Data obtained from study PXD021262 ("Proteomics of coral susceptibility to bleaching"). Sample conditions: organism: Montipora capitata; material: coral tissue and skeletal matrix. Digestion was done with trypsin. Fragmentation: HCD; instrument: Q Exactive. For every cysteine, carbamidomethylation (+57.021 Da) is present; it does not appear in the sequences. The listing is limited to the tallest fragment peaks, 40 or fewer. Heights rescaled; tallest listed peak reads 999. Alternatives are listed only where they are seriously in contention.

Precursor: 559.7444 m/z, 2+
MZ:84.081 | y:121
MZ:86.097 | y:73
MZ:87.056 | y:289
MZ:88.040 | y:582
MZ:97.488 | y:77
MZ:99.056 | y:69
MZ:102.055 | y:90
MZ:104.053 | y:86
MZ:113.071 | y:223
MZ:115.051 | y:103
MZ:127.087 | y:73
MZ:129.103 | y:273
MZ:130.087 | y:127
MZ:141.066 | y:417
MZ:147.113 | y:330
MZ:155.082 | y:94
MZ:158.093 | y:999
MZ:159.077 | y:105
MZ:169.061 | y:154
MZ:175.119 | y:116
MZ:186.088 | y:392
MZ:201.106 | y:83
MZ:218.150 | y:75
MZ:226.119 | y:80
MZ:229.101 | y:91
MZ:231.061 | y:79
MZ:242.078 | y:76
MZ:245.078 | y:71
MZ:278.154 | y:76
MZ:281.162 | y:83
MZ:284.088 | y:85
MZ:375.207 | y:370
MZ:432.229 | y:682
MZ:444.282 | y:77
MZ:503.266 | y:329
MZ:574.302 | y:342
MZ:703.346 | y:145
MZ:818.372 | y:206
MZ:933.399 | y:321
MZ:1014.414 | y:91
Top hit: NADDEAAGPMK
ID confidence: confident
Molecular formula: C44H71N13O19S; Calculated monoisotopic mass: 1117.4710 Da; Precursor mass error: +2.9 ppm; Share of listed intensity explained: 81%; Backbone bonds with an ion: 9 of 10; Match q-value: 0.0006; Precursor neutral mass: 1117.474 Da
Identified fragments:
MZ:84.081 | y:121 | assignment:imm K-NH3
MZ:86.097 | y:73 | assignment:n/a
MZ:87.056 | y:289 | assignment:a1
MZ:88.040 | y:582 | assignment:imm D
MZ:97.488 | y:77 | assignment:n/a
MZ:99.056 | y:69 | assignment:n/a
MZ:102.055 | y:90 | assignment:imm E
MZ:104.053 | y:86 | assignment:imm M
MZ:113.071 | y:223 | assignment:n/a
MZ:115.051 | y:103 | assignment:n/a
MZ:127.087 | y:73 | assignment:int GP-CO
MZ:129.103 | y:273 | assignment:y1-H2O
MZ:130.087 | y:127 | assignment:y1-NH3
MZ:141.066 | y:417 | assignment:n/a
MZ:147.113 | y:330 | assignment:y1
MZ:155.082 | y:94 | assignment:int GP
MZ:158.093 | y:999 | assignment:a2
MZ:159.077 | y:105 | assignment:n/a
MZ:169.061 | y:154 | assignment:b2-NH3
MZ:175.119 | y:116 | assignment:n/a
MZ:186.088 | y:392 | assignment:b2
MZ:201.106 | y:83 | assignment:int PM-CO
MZ:218.150 | y:75 | assignment:n/a
MZ:226.119 | y:80 | assignment:int AGP
MZ:229.101 | y:91 | assignment:int PM
MZ:231.061 | y:79 | assignment:int DD
MZ:242.078 | y:76 | assignment:n/a
MZ:245.078 | y:71 | assignment:int DE
MZ:278.154 | y:76 | assignment:y2
MZ:281.162 | y:83 | assignment:n/a
MZ:284.088 | y:85 | assignment:b3-NH3
MZ:375.207 | y:370 | assignment:y3
MZ:432.229 | y:682 | assignment:y4
MZ:444.282 | y:77 | assignment:n/a
MZ:503.266 | y:329 | assignment:y5
MZ:574.302 | y:342 | assignment:y6
MZ:703.346 | y:145 | assignment:y7
MZ:818.372 | y:206 | assignment:y8
MZ:933.399 | y:321 | assignment:y9
MZ:1014.414 | y:91 | assignment:n/a